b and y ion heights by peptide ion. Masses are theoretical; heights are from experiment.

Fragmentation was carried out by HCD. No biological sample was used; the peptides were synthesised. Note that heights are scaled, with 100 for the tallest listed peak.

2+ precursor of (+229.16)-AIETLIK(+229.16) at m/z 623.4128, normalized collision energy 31
301.207	93	b1
376.276	100	y1
414.291	71	b2
489.360	54	y2
543.334	76	b3
602.444	32	y3
644.382	42	b4
703.492	67	y4
757.466	56	b5
832.534	62	y5
870.550	46	b6
945.618	49	y6

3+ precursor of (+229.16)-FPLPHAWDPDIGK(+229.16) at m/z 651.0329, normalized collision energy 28
376.276	2	y1
377.239	4	b1
379.734	11	y5++
411.247	42	b5++
433.297	13	y2
437.248	1	y6++
446.766	48	b6++
539.805	12	b7++
546.381	12	y3
565.806	1	y8++
587.375	22	b3
597.319	100	b8++
645.845	2	b9++
661.408	4	y4
682.862	4	y10++
684.428	2	b4
703.359	9	b10++
758.461	66	y5
759.901	4	b11++
787.930	2	y12++
788.411	2	b12++
821.487	6	b5
873.488	15	y6
892.524	2	b6
1059.567	10	y7
1130.604	4	y8
1193.630	3	b8

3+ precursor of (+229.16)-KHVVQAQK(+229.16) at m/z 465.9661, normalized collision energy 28
248.166	84	b2++
297.700	100	b3++
347.234	51	b4++
352.219	6	y4++
376.276	23	y1
401.753	10	y5++
411.263	45	b5++
446.782	25	b6++
495.324	42	b2
504.334	41	y2
510.811	9	b7++
575.371	65	y3
594.393	19	b3
693.461	15	b4
703.430	67	y4
802.498	26	y5

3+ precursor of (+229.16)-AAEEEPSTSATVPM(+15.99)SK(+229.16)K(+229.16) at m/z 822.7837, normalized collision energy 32
301.207	8	b1
376.276	8	y1
532.831	100	y5++
582.365	15	y6++
630.330	15	b4
632.889	8	y7++
759.372	85	b5
854.489	31	y12++
943.457	8	b7
1044.505	8	b8
1064.654	62	y5
1303.621	8	b11
1402.690	8	b12

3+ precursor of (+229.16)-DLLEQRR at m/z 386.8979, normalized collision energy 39
166.114	3	y2++
175.119	67	y1
230.143	77	y3++
294.664	3	y4++
331.220	1	y2
345.197	100	b1
351.206	6	y5++
407.748	27	y6++
458.281	53	b2
459.279	23	y3
571.365	9	b3
588.321	2	y4
700.408	5	b4
701.405	5	y5

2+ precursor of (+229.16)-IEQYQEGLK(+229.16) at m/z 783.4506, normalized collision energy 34
343.254	97	b1
376.276	100	y1
472.297	85	b2
489.360	17	y2
546.381	82	y3
600.355	57	b3
675.424	35	y4
763.419	35	b4
803.482	29	y5
891.477	21	b5
966.546	23	y6
1020.520	25	b6
1077.541	18	b7
1094.604	15	y7
1190.625	11	b8
1223.647	22	y8

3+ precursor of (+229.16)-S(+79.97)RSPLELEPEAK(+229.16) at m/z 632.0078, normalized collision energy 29
320.654	2	b3++
337.208	62	y4++
376.276	16	y1
397.169	1	b1
425.723	4	b5++
447.313	28	y2
490.244	23	b6++
546.786	18	b7++
576.355	15	y3
611.308	66	b8++
627.861	2	y9++
640.302	2	b3
659.834	2	b9++
673.408	100	y4
724.355	2	b10++
749.427	2	y11++
802.451	9	y5
915.535	4	y6
1044.578	1	y7
1221.608	2	b8

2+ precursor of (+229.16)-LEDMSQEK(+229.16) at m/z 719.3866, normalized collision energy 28
343.254	33	b1
376.276	39	y1
472.297	30	b2
505.318	15	y2
587.324	100	b3
633.377	17	y3
805.396	9	b5
851.449	76	y5
933.455	8	b6
966.476	25	y6
1062.497	17	b7
1095.519	23	y7